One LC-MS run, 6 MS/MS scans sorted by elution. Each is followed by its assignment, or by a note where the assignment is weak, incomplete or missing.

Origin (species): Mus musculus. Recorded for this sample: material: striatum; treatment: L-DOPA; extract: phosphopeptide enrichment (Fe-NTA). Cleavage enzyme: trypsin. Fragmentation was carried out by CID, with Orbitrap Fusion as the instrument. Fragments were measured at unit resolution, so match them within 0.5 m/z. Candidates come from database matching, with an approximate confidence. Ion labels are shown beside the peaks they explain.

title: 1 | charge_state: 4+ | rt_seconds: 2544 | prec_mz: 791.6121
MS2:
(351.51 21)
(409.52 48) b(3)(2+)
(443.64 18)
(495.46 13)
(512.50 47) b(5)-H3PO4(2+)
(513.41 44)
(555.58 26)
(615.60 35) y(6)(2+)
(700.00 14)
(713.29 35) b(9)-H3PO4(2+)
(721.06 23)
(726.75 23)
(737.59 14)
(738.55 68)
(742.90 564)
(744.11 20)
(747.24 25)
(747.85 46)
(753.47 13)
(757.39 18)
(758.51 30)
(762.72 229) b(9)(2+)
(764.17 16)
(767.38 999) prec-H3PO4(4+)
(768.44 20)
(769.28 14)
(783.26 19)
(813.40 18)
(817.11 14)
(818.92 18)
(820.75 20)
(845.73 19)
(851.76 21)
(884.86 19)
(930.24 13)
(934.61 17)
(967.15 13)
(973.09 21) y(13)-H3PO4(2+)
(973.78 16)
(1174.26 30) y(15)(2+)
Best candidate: [+229.1629]-K[+229.1629]DDS[+79.9663]HSAEDS[+79.9663]EDEK[+229.1629]DDHK[+229.1629], 0.90; or [+229.1629]-K[+229.1629]DDSHS[+79.9663]AEDS[+79.9663]EDEK[+229.1629]DDHK[+229.1629], 0.05
The doubt is over which residue is modified.
Bond coverage: 3 of 17; Organism: Mus musculus; Precursor neutral mass: 3162.419 Da; Order taken from the database: K1-D3, S4-D9, S10-D12, E13-K18

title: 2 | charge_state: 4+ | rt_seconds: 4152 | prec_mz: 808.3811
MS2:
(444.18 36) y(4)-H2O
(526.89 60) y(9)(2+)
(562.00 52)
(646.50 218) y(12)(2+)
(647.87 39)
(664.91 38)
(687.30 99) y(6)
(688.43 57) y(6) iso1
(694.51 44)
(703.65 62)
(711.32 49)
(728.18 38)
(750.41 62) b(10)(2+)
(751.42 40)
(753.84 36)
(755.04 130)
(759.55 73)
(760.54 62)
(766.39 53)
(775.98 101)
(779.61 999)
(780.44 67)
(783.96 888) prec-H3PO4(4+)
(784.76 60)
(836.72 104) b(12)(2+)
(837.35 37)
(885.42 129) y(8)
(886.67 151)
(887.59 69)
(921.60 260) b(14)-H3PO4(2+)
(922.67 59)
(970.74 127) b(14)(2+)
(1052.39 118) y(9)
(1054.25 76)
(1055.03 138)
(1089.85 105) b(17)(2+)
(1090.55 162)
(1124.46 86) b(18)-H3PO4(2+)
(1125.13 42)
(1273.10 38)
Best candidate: [+229.1629]-AK[+229.1629]PAAQSEEETATS[+79.9663]PAAS[+79.9663]PTPQSAER, 0.70; or [+229.1629]-AK[+229.1629]PAAQSEEETAT[+79.9663]SPAAS[+79.9663]PTPQSAER, 0.05; or none of these, 0.25
The doubt is over which residue is modified.
Precursor neutral mass: 3229.495 Da

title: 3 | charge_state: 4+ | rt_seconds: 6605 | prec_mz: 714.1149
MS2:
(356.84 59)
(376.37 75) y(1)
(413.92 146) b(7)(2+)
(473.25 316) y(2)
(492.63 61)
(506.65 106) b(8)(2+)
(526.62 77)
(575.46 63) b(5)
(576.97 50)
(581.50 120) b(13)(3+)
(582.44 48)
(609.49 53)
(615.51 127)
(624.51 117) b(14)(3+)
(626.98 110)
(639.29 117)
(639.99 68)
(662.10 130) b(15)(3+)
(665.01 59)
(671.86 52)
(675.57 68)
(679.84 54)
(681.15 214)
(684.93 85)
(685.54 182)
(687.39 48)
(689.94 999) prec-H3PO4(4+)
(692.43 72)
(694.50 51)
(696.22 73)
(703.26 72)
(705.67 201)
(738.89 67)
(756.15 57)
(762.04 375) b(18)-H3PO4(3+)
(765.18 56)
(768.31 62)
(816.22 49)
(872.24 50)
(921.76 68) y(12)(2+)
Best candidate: [+229.1629]-GGSGSHNWGTVK[+229.1629]DELTES[+79.9663]PK[+229.1629], 0.95
Bond coverage: 8 of 19; Organism: Mus musculus; Precursor neutral mass: 2852.430 Da; Order taken from the database: G1-S5, H6-N7, G9-D13, T16-S18

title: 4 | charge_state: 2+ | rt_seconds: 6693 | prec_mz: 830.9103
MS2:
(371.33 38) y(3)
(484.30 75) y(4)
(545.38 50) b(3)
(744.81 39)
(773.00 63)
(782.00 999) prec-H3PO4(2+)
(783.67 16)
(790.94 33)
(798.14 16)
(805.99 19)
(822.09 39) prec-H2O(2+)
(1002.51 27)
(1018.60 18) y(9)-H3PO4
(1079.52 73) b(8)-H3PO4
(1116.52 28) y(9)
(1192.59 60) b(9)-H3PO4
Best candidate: [+229.1629]-LSDSYSNT[+79.9663]LPVR, 0.35; or [+229.1629]-LSDSYS[+79.9663]NTLPVR, 0.30; or [+229.1629]-LSDS[+79.9663]YSNTLPVR, 0.25
The doubt is over which residue is modified.
Organism: Mus musculus; Precursor neutral mass: 1659.806 Da

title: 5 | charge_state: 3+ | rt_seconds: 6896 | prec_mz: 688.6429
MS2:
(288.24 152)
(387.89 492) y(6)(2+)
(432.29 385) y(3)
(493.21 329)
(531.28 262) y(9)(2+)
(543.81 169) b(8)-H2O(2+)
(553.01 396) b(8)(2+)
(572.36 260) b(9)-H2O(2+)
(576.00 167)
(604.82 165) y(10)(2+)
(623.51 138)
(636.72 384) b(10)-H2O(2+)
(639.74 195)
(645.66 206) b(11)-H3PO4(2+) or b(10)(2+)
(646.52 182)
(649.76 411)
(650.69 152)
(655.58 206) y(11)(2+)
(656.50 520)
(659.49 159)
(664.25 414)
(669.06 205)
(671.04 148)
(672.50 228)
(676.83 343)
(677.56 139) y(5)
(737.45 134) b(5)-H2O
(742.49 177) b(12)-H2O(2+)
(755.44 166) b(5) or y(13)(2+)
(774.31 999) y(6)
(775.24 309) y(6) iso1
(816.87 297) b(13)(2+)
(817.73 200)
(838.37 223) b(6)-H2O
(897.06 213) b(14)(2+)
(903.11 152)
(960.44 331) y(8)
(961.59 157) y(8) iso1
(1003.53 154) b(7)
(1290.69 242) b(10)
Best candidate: [+229.1629]-AS[+79.9663]SVTTFTGEPNMC[+57.0215]PR, 0.95
Bond coverage: 8 of 15; Organism: Mus musculus; Precursor neutral mass: 2062.907 Da; Order taken from the database: A1-T5, G9-E10, N12-M13, P15-R16

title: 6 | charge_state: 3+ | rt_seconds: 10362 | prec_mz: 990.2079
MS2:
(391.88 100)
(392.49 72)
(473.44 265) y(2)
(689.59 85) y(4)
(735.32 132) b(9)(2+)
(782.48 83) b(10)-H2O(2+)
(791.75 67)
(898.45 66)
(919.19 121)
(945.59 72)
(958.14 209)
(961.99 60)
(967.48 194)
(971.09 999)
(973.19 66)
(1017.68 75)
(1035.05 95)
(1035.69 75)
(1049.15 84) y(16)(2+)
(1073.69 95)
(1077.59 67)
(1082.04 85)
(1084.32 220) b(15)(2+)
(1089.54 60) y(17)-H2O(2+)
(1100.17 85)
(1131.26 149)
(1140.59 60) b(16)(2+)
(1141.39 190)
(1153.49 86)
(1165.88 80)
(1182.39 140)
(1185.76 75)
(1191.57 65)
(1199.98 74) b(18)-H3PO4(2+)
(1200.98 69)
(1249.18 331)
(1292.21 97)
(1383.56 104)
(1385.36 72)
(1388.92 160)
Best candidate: [+229.1629]-K[+229.1629]VSVSES[+79.9663]NVLLDEEVLTDPK[+229.1629], 0.40; or [+229.1629]-K[+229.1629]VSVS[+79.9663]ESNVLLDEEVLTDPK[+229.1629], 0.25; or [+229.1629]-K[+229.1629]VS[+79.9663]VSESNVLLDEEVLTDPK[+229.1629], 0.15; or [+229.1629]-K[+229.1629]VSVSESNVLLDEEVLT[+79.9663]DPK[+229.1629], 0.05
The doubt is over which residue is modified.
Organism: Mus musculus; Precursor neutral mass: 2967.602 Da